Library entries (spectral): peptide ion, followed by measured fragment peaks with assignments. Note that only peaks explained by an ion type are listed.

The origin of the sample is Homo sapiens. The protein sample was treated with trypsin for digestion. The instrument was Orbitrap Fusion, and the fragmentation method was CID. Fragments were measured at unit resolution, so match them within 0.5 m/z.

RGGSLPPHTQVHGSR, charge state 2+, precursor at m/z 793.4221
(330.29,381) [a(4)]
(471.23,410) [b(5)]
(766.40,701) [y(7)-H2O]
(767.50,284) [y(7)-H2O iso1]
(1115.52,1000) [y(10)]
(1130.46,628) [b(11)]
(1228.83,245) [y(11)]
(1267.62,266) [b(12)]
(1429.65,307) [y(14)]
Conf.: 99%

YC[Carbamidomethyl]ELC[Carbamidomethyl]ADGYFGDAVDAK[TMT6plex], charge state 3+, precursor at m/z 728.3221
(376.21,301) [y(1)]
(447.25,242) [y(2)]
(448.25,51) [y(2) iso1]
(452.89,59) [y(7) 2+]
(526.32,158) [y(8) 2+]
(544.28,69) [y(3)-H2O]
(562.30,797) [y(3)]
(563.19,113) [y(3) iso1]
(566.15,102) [b(4)]
(636.40,76) [y(10) 2+]
(640.43,63) [b(10) 2+]
(661.38,139) [y(4)]
(662.38,55) [y(4) iso1]
(684.78,45) [y(11)-H2O 2+]
(693.87,123) [y(11) 2+]
(698.23,35) [a(5)]
(761.79,408) [b(13) 2+]
(797.32,178) [b(6)]
(798.40,48) [b(6) iso1]
(809.51,89) [y(13) 2+]
(811.44,1000) [b(14) 2+]
(847.45,48) [y(6)]
(868.66,83) [b(15) 2+]
(904.44,404) [y(7)]
(912.29,99) [b(7)]
(913.34,39) [b(7) iso1]
(1132.34,176) [b(9)]
(1133.32,34) [b(9) iso1]
(1279.48,59) [b(10)]
(1522.45,89) [b(13)]
Conf.: 99%

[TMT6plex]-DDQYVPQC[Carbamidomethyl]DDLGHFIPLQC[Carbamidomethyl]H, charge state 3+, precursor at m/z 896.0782
(376.25,168) [b(4) 2+]
(460.14,107) [b(2)]
(539.15,97) [y(4)-H2O]
(611.34,87) [y(10) 2+]
(654.23,652) [y(5)]
(751.09,73) [b(4)]
(767.37,148) [y(6)]
(850.31,481) [b(5)]
(851.43,76) [b(5) iso1]
(861.42,86) [y(14)-H2O 2+]
(886.87,228) [b(13) 2+]
(914.35,133) [y(7)]
(918.86,160) [y(15) 2+]
(960.56,483) [b(14) 2+]
(1008.08,116) [b(15)-H2O 2+]
(1017.06,1000) [b(15) 2+]
(1105.18,104) [y(18)-H2O 2+]
(1108.47,82) [y(9)]
(1121.96,126) [b(17) 2+]
(1186.05,304) [b(18) 2+]
(1266.17,232) [b(19) 2+]
(1465.57,85) [b(10)]
(1635.72,76) [b(12)]
Conf.: 99%

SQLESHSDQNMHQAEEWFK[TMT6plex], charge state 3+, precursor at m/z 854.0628
(376.24,338) [y(1)]
(523.31,697) [y(2)]
(652.34,363) [y(8) 2+]
(682.30,178) [b(6)]
(697.79,447) [b(12) 2+]
(709.39,872) [y(3)]
(710.30,206) [y(3) iso1]
(753.00,182) [b(13)-H2O 2+]
(761.88,894) [b(13) 2+]
(774.73,202) [y(10) 2+]
(782.42,489) [y(17) 3+]
(797.34,604) [b(14) 2+]
(838.49,773) [y(4)]
(839.42,219) [y(4) iso1]
(848.07,165) [prec-H2O 3+]
(861.82,267) [b(15) 2+]
(884.34,375) [b(8)]
(896.53,185) [y(12) 2+]
(917.51,208) [b(16)-H2O 2+]
(926.43,1000) [b(16) 2+]
(940.01,704) [y(13) 2+]
(967.43,664) [y(5)]
(968.32,154) [y(5) iso1]
(1008.53,464) [y(14) 2+]
(1010.47,210) [b(17)-H2O 2+]
(1012.26,135) [b(9)]
(1019.50,798) [b(17) 2+]
(1038.40,678) [y(6)]
(1039.38,273) [y(6) iso1]
(1052.05,847) [y(15) 2+]
(1093.03,428) [b(18) 2+]
(1107.46,214) [y(16)-H2O 2+]
(1116.54,471) [y(16) 2+]
(1166.61,319) [y(7)]
(1173.11,552) [y(17) 2+]
(1257.46,428) [b(11)]
(1394.46,214) [b(12)]
Conf.: 99%